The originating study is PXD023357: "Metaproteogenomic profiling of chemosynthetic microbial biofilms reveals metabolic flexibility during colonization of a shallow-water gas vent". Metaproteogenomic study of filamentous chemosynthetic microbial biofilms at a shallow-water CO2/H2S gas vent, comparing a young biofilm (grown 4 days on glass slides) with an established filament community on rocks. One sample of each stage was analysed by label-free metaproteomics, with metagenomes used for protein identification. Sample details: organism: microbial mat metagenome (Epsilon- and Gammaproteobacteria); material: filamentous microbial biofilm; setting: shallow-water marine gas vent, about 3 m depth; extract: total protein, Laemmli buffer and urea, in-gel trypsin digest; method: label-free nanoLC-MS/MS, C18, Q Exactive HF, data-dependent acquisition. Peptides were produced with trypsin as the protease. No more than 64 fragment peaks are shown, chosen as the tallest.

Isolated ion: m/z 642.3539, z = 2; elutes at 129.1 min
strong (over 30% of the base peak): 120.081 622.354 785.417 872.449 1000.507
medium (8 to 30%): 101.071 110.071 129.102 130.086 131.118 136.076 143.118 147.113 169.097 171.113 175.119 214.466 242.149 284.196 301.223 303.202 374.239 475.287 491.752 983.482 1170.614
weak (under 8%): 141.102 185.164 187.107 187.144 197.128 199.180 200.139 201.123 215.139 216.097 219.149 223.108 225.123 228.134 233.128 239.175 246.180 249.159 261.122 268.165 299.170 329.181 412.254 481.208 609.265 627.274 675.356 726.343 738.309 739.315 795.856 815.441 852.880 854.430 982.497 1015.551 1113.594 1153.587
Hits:
1. LGLQSYFTAGVK	99%
Elemental formula: C60H94N14O17
Error: +0.9 ppm
Bonds covered: 11 of 11
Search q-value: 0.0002
Observed mass: 1282.693 Da
Peaks accounted for:
* 101.07 = immonium Q
* 120.08 = immonium F
* 129.10 = y1-H2O
* 130.09 = y1-NH3
* 136.08 = immonium Y
* 143.12 = a2
* 147.11 = y1
* 171.11 = b2
* 216.10 = int(QS)
* 228.13 = int(AGV)
* 242.15 = int(LQ)
* 246.18 = y2
* 284.20 = b3
* 299.17 = int(GLQ)
* 303.20 = y3
* 329.18 = int(LQS)
* 374.24 = y4
* 412.25 = b4
* 475.29 = y5
* 491.75 = y9-H2O++
* 622.35 = y6
* 785.42 = y7
* 872.45 = y8
* 982.50 = y9-H2O
* 983.48 = y9-NH3
* 1000.51 = y9
* 1113.59 = y10
* 1153.59 = y11-NH3
* 1170.61 = y11